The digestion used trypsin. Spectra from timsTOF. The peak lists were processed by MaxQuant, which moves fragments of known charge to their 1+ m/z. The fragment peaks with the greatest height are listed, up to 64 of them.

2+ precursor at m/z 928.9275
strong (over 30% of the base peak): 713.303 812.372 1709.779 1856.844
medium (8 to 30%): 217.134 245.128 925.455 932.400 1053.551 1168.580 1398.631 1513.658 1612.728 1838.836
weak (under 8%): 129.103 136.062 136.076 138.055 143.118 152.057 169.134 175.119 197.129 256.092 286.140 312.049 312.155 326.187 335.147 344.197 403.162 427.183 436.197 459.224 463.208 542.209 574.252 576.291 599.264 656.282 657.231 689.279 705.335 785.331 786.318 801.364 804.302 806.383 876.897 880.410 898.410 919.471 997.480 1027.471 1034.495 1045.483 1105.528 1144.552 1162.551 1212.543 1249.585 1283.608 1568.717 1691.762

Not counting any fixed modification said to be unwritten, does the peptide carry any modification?
Yes, this peptide has carbamidomethylation on C15.

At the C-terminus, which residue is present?
Arginine, written R.

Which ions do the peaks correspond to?
175.12 y1 +R; 335.15 y2 +C(+57.02); 436.20 y3 +T; 599.26 y4 +Y; 656.28 y5 +G; 713.30 y6 +G; 812.37 y7 +V; 925.46 y8 +I; 1053.55 y9 +K; 1168.58 y10 +D; 1283.61 y11 +D; 1398.63 y12 +D; 1513.66 y13 +D; 1612.73 y14 +V; 1709.78 y15 +P; 245.13 b2 +FP; 344.20 b3 +V; 459.22 b4 +D; 574.25 b5 +D; 689.28 b6 +D; 804.30 b7 +D; 932.40 b8 +K; 1045.48 b9 +I; 1144.55 b10 +V; 1691.76 y15-H2O; 326.19 b3-H2O; 1027.47 b9-H2O; 217.13 a2; 1856.84 p; 169.13 internal PV-CO; 197.13 internal PV; 312.16 internal PVD; 427.18 internal PVDD; 542.21 internal PVDDD; 136.08 Imm-Y

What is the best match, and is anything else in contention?
FPVDDDDKIVGGYTC(+57.02)R
Estimated probability: 0.99

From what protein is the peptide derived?
Anionic trypsin-2 (Prss2, P07146), residues 16 to 31; the same sequence is also encoded elsewhere (other genes: 4).